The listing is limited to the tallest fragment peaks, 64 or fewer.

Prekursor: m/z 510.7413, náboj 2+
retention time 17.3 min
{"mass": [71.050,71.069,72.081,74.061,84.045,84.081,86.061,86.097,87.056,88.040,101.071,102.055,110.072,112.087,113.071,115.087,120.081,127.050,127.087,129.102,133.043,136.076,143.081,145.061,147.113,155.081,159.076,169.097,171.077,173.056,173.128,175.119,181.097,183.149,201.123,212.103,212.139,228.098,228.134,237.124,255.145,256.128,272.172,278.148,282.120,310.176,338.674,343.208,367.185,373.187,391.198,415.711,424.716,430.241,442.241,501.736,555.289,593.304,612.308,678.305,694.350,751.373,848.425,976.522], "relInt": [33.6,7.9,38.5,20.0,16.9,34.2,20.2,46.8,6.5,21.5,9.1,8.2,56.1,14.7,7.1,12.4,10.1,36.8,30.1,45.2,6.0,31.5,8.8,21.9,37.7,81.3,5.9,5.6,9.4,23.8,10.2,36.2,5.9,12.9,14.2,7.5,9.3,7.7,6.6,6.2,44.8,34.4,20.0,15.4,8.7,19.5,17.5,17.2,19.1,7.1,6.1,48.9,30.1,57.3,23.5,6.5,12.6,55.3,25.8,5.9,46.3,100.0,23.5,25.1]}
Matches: {"GDPGTYSAPR": "near certain, 99%"}
PTMs: none | Formula: C43H65N13O16 | Calculated mass: 1019.4672 Da | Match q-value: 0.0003 | Measured neutral mass: 1019.468 Da | Order taken from the database: G1-D2
What each peak is:
74.061 imm(T)
88.040 imm(D)
112.087 imm(R-17)
127.087 PG-28 internal
136.076 imm(Y)
145.061 a2
155.081 PG internal
159.076 GT internal
169.097 AP internal
173.056 b2
175.119 y1
255.145 y2-17
256.128 PGT internal
272.172 y2
338.674 y6-18^2+
343.208 y3
367.185 y7-18^2+
415.711 y8-18^2+
424.716 y8^2+
430.241 y4
501.736 precursor-18^2+
593.304 y5
694.350 y6
751.373 y7
848.425 y8

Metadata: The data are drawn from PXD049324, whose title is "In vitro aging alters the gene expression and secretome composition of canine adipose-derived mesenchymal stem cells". The sample comes from Canis lupus familiaris. Conditions of this sample: strain: adipose-derived mesenchymal stem cells; material: secretome (conditioned culture medium); health: healthy donor; medium: serum-free DMEM low glucose, 48 h; extract: TCA/deoxycholate protein precipitation, trypsin digest. Digestion enzyme: trypsin. Instrument of acquisition: Q Exactive Plus.